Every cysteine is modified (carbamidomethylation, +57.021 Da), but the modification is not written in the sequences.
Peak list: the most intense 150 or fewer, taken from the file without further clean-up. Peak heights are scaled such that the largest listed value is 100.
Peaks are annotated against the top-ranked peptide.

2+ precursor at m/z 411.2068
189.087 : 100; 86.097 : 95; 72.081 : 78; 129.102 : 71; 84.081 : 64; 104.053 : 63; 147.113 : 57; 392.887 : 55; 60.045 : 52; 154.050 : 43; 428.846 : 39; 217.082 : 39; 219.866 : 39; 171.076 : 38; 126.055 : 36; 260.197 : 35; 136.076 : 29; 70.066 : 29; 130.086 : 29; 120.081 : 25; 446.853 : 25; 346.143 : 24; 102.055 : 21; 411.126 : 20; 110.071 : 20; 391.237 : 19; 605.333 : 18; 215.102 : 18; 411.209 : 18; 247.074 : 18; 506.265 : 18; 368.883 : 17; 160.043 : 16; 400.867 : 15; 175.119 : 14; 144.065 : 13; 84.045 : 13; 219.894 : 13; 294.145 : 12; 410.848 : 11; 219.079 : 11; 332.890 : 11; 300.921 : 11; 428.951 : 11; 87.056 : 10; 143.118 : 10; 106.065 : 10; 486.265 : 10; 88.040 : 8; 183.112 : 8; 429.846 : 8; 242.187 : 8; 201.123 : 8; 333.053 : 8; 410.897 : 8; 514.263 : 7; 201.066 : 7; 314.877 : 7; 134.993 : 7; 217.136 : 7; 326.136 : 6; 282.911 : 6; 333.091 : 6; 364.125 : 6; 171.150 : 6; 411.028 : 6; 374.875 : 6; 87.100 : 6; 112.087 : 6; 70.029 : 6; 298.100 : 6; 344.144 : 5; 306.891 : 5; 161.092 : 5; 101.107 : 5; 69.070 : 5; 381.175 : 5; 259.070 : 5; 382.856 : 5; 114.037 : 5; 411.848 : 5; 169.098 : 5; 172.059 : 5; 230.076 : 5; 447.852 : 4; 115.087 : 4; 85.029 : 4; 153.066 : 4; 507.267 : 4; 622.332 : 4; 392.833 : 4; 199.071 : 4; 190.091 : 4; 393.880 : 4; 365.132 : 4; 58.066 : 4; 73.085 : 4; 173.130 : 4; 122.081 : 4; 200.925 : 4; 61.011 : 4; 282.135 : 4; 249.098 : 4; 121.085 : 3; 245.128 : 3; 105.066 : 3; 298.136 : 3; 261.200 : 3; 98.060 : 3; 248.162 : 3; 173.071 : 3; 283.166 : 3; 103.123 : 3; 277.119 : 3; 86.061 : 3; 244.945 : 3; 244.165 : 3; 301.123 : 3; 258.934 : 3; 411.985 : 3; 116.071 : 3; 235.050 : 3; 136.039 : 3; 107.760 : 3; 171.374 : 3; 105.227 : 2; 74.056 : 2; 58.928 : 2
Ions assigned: a1+ at 60.045; V immonium at 72.081; V immonium isotope at 73.085; E-H2O immonium at 84.045; K-NH3 immonium at 84.081; L/I immonium at 86.097; L/I immonium isotope at 87.100; D immonium at 88.040; K immonium at 101.107; E immonium at 102.055; M immonium at 104.053; y1-H2O+ at 129.102; y1-NH3+ at 130.086; y1+ at 147.113; a2+ at 189.087; a2+ isotope at 190.091; b2-H2O+ at 199.071; b2+ at 217.082; y2-H2O+ at 242.187; y2+ at 260.197; y2+ isotope at 261.200; b3-H2O+ at 298.136; internal EVD-H2O at 326.136; internal EVD at 344.144; internal VDM at 346.143; y3+ at 391.237; parent++ at 411.209; y4+ at 506.265; y4+ isotope at 507.267; y5+ at 605.333
Plausible peptides:
1. SEVDMLK - very likely
Modifications: none; Chemical formula: C34H60N8O13S; Monoisotopic mass: 820.4001 Da; Backbone bonds with an ion: 5 of 6; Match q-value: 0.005; Observed mass: 820.399 Da; Residues the ladder does not order: S1-E2

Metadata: The enzyme used for digestion was trypsin. Instrument: Q Exactive HF, HCD.